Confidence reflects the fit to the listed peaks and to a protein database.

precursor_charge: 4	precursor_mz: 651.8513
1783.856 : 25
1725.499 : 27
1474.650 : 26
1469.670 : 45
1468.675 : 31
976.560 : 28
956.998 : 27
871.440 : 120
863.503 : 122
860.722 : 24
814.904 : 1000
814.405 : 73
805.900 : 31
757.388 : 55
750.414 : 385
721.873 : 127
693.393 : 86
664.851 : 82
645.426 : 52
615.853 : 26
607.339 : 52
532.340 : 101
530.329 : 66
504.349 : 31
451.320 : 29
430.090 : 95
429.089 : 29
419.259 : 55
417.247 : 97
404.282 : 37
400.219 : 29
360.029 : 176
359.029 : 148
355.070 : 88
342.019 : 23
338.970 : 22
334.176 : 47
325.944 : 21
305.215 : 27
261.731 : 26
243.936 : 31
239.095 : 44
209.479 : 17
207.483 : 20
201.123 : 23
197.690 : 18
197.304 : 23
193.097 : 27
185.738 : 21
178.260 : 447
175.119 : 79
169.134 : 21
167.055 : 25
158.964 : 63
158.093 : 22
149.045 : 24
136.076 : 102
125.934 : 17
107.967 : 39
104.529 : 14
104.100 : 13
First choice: (tmtpro)-VSWRPPADDGGADILGYILER
How sure: 99%
Modified residues: a TMTpro tag on the N-terminus
Theoretical neutral mass: 2603.3668 Da
Precursor mass error: +3.5 ppm
Share of listed intensity explained: 55%
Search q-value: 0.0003
Protein's organism: Mus musculus
Residues whose order the peaks leave open: S2-D8, L19-E20
Interpreted peaks: 136.076 imm Y, 158.093 y1-NH3, 175.119 y1, 305.215 tag ion, 334.176 internal LGY, 400.219 y3-NH3, 404.282 b1, 417.247 y3, 530.329 y4, 607.339 b8++, 664.851 b9++, 693.393 y5, 721.873 b11++, 750.414 y6, 757.388 b12++, 805.900 b13-H2O++, 814.904 b13++, 863.503 y7, 871.440 b14++

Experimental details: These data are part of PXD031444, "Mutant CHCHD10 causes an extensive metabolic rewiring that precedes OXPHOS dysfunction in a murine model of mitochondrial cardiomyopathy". Organism: Mus musculus. Recorded for this sample: material: heart. Proteolysis: trypsin. Recorded with HCD fragmentation (instrument: Orbitrap Fusion Lumos).